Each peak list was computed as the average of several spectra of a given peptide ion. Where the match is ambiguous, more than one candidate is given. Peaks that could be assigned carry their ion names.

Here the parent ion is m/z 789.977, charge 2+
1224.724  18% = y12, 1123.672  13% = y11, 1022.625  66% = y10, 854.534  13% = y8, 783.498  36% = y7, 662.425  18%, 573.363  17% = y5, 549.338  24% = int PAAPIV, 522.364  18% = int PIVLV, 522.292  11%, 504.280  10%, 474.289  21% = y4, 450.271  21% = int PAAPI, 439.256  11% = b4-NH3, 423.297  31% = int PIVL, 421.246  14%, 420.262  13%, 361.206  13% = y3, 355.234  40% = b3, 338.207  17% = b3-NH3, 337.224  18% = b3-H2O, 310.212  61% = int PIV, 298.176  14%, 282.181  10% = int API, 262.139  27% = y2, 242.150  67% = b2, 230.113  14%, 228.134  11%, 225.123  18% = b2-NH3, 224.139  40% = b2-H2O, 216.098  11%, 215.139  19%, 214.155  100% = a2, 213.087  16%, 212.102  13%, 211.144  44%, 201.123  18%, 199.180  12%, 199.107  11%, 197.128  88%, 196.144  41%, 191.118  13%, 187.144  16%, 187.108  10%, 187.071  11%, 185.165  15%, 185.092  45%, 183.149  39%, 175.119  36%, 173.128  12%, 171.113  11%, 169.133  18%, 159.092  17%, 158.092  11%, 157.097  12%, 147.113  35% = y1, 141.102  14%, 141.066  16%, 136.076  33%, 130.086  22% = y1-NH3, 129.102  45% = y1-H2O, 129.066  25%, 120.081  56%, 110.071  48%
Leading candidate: QLLTTPAAPIVLVDK
Match probability: 99%
Not ruled out: none in contention
Elemental formula: C73H127N17O21
Monoisotopic mass: 1577.9392 Da
Explained intensity: 49%
Bonds covered: 11 of 14
Protein: Carbamoyltransferase HypF (hypF, P30131)
Residues whose order the peaks leave open: Q1-L2, P6-A7, P9-I10

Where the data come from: The sample was taken from Escherichia coli. Precursors were fragmented using HCD.